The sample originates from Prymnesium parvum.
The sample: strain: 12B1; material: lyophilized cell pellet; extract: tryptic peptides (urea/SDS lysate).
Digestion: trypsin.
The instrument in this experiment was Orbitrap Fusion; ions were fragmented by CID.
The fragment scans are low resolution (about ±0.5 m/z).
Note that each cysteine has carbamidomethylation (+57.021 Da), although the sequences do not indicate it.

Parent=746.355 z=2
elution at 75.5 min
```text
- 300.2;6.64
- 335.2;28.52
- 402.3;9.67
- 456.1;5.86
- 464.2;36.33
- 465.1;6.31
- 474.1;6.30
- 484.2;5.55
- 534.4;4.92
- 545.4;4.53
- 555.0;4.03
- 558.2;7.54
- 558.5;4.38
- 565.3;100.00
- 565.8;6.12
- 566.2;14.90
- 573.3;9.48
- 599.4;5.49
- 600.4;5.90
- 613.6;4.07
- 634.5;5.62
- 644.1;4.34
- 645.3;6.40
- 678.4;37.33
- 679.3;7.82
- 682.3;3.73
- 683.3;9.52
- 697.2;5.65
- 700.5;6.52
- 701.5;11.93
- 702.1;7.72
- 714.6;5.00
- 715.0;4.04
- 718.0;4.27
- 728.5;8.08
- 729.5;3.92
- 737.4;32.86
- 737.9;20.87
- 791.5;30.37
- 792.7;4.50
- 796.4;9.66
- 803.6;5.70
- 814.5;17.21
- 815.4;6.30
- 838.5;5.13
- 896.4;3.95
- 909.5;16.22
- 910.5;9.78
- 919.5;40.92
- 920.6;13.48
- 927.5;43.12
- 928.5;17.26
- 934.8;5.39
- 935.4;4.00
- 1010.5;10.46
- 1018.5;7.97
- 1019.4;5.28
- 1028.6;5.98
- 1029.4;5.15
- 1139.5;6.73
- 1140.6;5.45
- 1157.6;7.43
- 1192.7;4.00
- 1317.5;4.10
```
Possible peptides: {"ASADEVQLLTECR": 0.99}
Modified residues: only the fixed ones
Cleavages seen: 8 of 12
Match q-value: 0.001
Protein match: Plastid lipid-associated protein/fibrillin conserved domain-containing protein (AB1Y20_018120, A0AB34JQR9)
Location: 58-70
Neutral mass: 1490.695 Da
Cleavage: one end was not made by the enzyme
Stretches of unproven order: A1-E5
Fragment assignments:
```text
- 300.2;6.64 none
- 335.2;28.52 y2
- 402.3;9.67 none
- 456.1;5.86 b5-H2O
- 464.2;36.33 y3
- 465.1;6.31 y3 13C
- 474.1;6.30 b5
- 484.2;5.55 none
- 534.4;4.92 none
- 545.4;4.53 a6
- 555.0;4.03 none
- 558.2;7.54 none
- 558.5;4.38 none
- 565.3;100.00 y4
- 565.8;6.12 none
- 566.2;14.90 none
- 573.3;9.48 b6
- 599.4;5.49 none
- 600.4;5.90 none
- 613.6;4.07 none
- 634.5;5.62 none
- 644.1;4.34 none
- 645.3;6.40 none
- 678.4;37.33 y5
- 679.3;7.82 y5 13C
- 682.3;3.73 none
- 683.3;9.52 b7-H2O
- 697.2;5.65 none
- 700.5;6.52 none
- 701.5;11.93 b7
- 702.1;7.72 none
- 714.6;5.00 none
- 715.0;4.04 none
- 718.0;4.27 none
- 728.5;8.08 none
- 729.5;3.92 none
- 737.4;32.86 parent-H2O++
- 737.9;20.87 none
- 791.5;30.37 y6
- 792.7;4.50 none
- 796.4;9.66 b8-H2O
- 803.6;5.70 none
- 814.5;17.21 b8
- 815.4;6.30 b8 13C
- 838.5;5.13 none
- 896.4;3.95 none
- 909.5;16.22 b9-H2O
- 910.5;9.78 none
- 919.5;40.92 y7
- 920.6;13.48 y7 13C
- 927.5;43.12 b9
- 928.5;17.26 b9 13C
- 934.8;5.39 none
- 935.4;4.00 none
- 1010.5;10.46 b10-H2O
- 1018.5;7.97 y8
- 1019.4;5.28 y8 13C
- 1028.6;5.98 b10
- 1029.4;5.15 none
- 1139.5;6.73 b11-H2O
- 1140.6;5.45 none
- 1157.6;7.43 b11
- 1192.7;4.00 none
- 1317.5;4.10 b12
```